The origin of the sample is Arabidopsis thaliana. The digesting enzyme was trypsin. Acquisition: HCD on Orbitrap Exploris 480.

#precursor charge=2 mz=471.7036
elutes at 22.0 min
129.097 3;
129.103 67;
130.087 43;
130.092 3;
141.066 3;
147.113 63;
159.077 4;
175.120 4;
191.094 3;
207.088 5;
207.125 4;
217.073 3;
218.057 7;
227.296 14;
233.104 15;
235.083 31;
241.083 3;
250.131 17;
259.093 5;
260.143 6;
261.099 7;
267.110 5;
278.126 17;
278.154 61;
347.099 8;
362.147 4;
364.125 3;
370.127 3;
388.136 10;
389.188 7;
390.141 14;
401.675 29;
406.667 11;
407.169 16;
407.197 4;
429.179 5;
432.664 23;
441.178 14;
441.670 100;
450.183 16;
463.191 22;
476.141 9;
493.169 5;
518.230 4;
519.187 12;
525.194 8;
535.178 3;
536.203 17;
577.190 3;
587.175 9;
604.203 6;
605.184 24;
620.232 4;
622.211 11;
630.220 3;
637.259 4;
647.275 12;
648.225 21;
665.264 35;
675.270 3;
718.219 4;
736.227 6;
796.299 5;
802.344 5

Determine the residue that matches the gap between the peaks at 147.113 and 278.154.
Observed 131.041, residue mass 131.040, matched to methionine (M).

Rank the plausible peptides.
(+26.02)-NHEEEMK [fairly confident, 90%]

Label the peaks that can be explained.
147.11 → y1
278.15 → y2
407.20 → y3
802.34 → y6
401.68 → y6²⁺
141.07 → b1
278.13 → b2
407.17 → b3
796.30 → b6
129.10 → y1-H2O
130.09 → y1-NH3
260.14 → y2-H2O
389.19 → y3-H2O
518.23 → y4-H2O
647.28 → y5-H2O
261.10 → b2-NH3
390.14 → b3-NH3
519.19 → b4-NH3
648.23 → b5-NH3
250.13 → a2
463.19 → precursor-NH3²⁺
241.08 → EE-H2O internal
259.09 → EE internal
267.11 → HE internal
370.13 → EEE-H2O internal
388.14 → EEE internal
525.19 → HEEE internal

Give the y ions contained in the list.
y1, y2, y3 and y6.

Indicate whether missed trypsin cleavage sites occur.
None.

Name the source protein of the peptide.
Keratin, type I cytoskeletal 10 (KRT10, P13645, Homo sapiens), residues 286 to 292.

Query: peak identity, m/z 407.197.
m/z 407.197 represents y3, namely the last 3 residues (EMK), charge 1+.